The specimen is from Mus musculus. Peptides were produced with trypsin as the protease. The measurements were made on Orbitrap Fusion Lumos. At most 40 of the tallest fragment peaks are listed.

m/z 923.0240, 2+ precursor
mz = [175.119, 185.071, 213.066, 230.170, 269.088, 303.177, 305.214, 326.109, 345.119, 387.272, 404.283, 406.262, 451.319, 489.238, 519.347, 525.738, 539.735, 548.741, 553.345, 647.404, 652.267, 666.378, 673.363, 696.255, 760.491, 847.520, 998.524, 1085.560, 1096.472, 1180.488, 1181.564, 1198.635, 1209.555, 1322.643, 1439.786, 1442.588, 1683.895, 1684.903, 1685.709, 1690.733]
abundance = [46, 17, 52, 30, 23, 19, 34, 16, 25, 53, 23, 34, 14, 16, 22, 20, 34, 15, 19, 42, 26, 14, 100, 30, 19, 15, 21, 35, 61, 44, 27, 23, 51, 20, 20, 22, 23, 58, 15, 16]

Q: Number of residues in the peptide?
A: Length: 14 residues.

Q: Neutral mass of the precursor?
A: Result 1844.033 Da; calc: (m/z − 1.00728) × 2.

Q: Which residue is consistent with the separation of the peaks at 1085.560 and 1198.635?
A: The residue mass of leucine or isoleucine (L/I) is 113.084, which matches the gap of 113.075.

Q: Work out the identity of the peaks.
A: 175.12: y1 +R, 387.27: y3 +LV, 673.36: y6 +NGD, 998.52: y9 +PLD, 1085.56: y10 +S, 1198.64: y11 +I, 1439.79: y13 +LQ, 406.26: b1 +[+304.2071]-T, 519.35: b2 +L, 647.40: b3 +Q, 760.49: b4 +I, 847.52: b5 +S, 305.21: tag ion

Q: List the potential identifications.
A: [+304.2071]-TLQISPLDNGDLVR, probability 99%

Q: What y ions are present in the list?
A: y1, y3, y6, y9, y10, y11 and y13.

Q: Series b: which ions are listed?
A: b1, b2, b3, b4 and b5.

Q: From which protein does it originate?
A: Tyrosine-protein phosphatase non-receptor type 6 (Ptpn6, P29351), residues 394 to 407.